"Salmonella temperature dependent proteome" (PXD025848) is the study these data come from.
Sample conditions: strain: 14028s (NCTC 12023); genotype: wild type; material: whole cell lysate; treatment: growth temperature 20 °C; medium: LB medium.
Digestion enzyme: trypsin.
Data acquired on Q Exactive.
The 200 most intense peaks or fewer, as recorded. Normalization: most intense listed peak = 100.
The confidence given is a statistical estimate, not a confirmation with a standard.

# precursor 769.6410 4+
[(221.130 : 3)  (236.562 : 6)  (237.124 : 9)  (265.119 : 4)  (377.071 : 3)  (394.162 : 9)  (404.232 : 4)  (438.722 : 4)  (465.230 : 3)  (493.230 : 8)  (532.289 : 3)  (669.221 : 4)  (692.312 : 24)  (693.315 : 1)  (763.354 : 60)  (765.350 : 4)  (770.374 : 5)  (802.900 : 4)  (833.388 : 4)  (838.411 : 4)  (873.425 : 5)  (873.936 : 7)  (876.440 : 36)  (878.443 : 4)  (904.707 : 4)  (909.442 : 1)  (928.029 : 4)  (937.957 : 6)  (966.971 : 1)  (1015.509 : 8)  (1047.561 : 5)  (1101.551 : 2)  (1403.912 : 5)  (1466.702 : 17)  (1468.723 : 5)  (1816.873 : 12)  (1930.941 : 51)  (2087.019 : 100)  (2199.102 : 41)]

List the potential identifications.
* TYEVKPDEPFLFHAAAGGVGLIAC[Carbamidomethyl]QWAK [99%]

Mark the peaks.
404.232 is y_3 +WAK; 532.289 is y_4 +Q; 692.312 is y_5 +C[Carbamidomethyl]; 763.354 is y_6 +A; 876.440 is y_7 +I; 438.722 is y_7^2; 265.119 is b_2 +TY; 394.162 is b_3 +E; 493.230 is b_4 +V; 833.388 is b_7 +KPD; 1466.702 is b_12; 873.425 is b_15^2 +HAA; 1816.873 is b_16 +A; 1930.941 is b_18 +GG; 1015.509 is b_19^2 +V; 2087.019 is b_20 +G; 237.124 is a_2; 693.315 is y_5+i

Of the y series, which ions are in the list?
y3, y4, y5, y6 and y7.